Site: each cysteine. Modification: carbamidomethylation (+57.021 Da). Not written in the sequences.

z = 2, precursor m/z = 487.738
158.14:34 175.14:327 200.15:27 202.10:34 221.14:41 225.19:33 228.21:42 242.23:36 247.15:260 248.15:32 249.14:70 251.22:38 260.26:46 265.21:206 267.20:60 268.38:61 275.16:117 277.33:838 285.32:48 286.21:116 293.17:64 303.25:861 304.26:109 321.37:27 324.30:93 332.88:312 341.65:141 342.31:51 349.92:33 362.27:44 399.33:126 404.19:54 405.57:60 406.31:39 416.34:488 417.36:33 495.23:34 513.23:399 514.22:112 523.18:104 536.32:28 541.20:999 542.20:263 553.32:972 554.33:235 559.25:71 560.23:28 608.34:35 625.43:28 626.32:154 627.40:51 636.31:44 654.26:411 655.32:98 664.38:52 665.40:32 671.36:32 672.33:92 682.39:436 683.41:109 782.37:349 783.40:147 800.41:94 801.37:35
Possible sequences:
- EYEHLQR	secure
Modified residues: none
Elemental formula: C42H63N13O14
Theoretical neutral mass: 973.4617 Da
Explained intensity: 75%
Backbone bonds with an ion: 5 of 6
Protein match: Large ribosomal subunit protein bL9 (rplI, Q6MRP1)
Protein's organism: Bdellovibrio bacteriovorus
Order taken from the database: E1-Y2
Peak identities: [(541.20, "b4-18"), (553.32, "y4"), (303.25, "y2"), (277.33, "y4^2"), (416.34, "y3"), (682.39, "y5"), (654.26, "b5-18"), (782.37, "b6-18"), (175.14, "y1"), (542.20, "b4-18 isotope"), (554.33, "y4 isotope"), (265.21, "a2"), (783.40, "b6-18 isotope"), (341.65, "y5^2"), (399.33, "y3-17"), (275.16, "b2-18"), (286.21, "y2-17"), (683.41, "y5 isotope"), (655.32, "b5-18 isotope"), (800.41, "b6"), (672.33, "b5"), (559.25, "b4"), (293.17, "b2"), (404.19, "b3-18"), (664.38, "y5-18"), (801.37, "b6 isotope"), (158.14, "y1-17"), (417.36, "y3 isotope"), (536.32, "y4-17"), (560.23, "b4 isotope")]

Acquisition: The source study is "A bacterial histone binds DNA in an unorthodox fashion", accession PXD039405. Sample conditions: organism: Bdellovibrio bacteriovorus; material: cells; extract: sucrose gradient top fraction (soluble cytosolic proteins); method: LTQ Orbitrap Velos, CID, 120 min stepped gradient. Protease used: trypsin. MS2 fragmentation method: CID. Fragment tolerance: 0.5 m/z.